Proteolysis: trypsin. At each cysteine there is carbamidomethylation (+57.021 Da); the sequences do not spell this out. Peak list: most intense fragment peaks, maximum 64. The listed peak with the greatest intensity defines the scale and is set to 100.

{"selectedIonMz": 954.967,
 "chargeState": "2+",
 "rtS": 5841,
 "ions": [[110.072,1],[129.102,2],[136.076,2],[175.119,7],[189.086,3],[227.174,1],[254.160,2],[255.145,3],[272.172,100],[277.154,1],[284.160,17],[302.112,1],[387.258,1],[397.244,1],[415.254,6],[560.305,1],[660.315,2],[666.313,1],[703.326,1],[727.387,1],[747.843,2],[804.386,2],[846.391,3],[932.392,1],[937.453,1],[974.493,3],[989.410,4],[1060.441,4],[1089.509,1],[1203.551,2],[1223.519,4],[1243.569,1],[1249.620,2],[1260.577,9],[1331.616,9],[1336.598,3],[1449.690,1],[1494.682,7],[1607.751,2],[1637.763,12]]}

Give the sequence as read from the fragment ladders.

The precursor sits at m/z 954.967 with charge 2+, so the neutral mass is 1907.919 Da.

y series, read from the C-terminus, starting from water plus a proton (19.018):
y1 175.119: +156.101 = R
y2 272.172: +97.053 = P
y 660.315: +388.143 = residues left unassigned
y 846.391: +186.076 = W
y 974.493: +128.102 = K
y 1089.509: +115.016 = D
y 1203.551: +114.042 = N
y 1260.577: +57.026 = G
y 1331.616: +71.039 = A
y 1494.682: +163.066 = Y
y 1607.751: +113.069 = L/I
End of the y ladder to MH+: 301.18 = residues left unassigned

The b-ion series, read from the N-terminus, with a start of 1.007 (one proton):
b2 189.086: +188.079 = a gap that may be G + M, or S + T (this step gives no order)
b4 415.254: +226.168 = possibly L/I + L/I
b 1249.620: +834.366 = residues left unassigned
b 1637.763: +388.143 = residues left unassigned
Last b ion to whole peptide (MH+, less water): 253.15 = a gap that may be P + R (this step gives no order)

The complement of y 1607.751 lies 113.10 from b 189.086: L/I

The steps fix [188.079 Da]LLYAGNDKW[388.143 Da]PR, where a mass stands for residues that they leave open. Read L as L or I.

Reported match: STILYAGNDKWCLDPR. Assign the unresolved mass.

ST accounts for the 188.079 gap (calc. 188.080).
C[Carbamidomethyl]LD accounts for the 388.143 gap (calc. 388.142).
Its calculated mass is 1907.920 Da, and the precursor gives 1907.919.

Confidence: 99%
Peak assignments: 136.076 -> immonium Y, 175.119 -> y1, 189.086 -> b2, 227.174 -> internal IL, 254.160 -> y2-H2O, 255.145 -> y2-NH3, 272.172 -> y2, 277.154 -> internal LY, 284.160 -> b3-H2O, 387.258 -> a4, 397.244 -> b4-H2O, 415.254 -> b4, 560.305 -> b5-H2O, 660.315 -> y5, 666.313 -> y11++, 747.843 -> y12++, 804.386 -> y13++, 846.391 -> y6, 974.493 -> y7, 1089.509 -> y8, 1203.551 -> y9, 1249.620 -> b11, 1260.577 -> y10, 1331.616 -> y11, 1494.682 -> y12, 1607.751 -> y13, 1637.763 -> b14